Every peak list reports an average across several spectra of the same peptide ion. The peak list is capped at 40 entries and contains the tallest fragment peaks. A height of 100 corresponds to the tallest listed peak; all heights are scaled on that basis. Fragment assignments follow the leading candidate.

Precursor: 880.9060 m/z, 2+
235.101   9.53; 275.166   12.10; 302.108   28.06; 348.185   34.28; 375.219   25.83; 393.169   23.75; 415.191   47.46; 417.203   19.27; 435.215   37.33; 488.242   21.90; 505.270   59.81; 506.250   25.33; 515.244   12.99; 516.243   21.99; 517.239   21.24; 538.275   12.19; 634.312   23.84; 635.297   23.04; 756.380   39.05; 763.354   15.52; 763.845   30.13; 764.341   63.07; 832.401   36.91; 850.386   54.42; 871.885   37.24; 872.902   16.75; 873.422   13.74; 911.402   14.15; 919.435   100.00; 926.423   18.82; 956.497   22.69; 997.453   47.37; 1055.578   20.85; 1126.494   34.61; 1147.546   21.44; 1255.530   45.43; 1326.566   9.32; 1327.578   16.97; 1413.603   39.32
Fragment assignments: y3 275.166; y5 505.270; y6 634.312; y7 763.354; y8 850.386; y9 997.453; y10 1126.494; y11 1255.530; y12 1326.566; y13 1413.603; y14^2 763.845; b2 235.101; b3 348.185; b4 435.215; b5 506.250; b6 635.297; b7 764.341; b8 911.402; b4-18 417.203; b5-18 488.242; prec-18^2 871.885
Best candidate: YAISAEEFSEEMVGAK
Conf.: confident, 99%
Molecular formula: C77H117N17O28S
Bonds covered: 11 of 15

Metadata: Sample source (organism): Zea mays. MS2 fragmentation method: CID.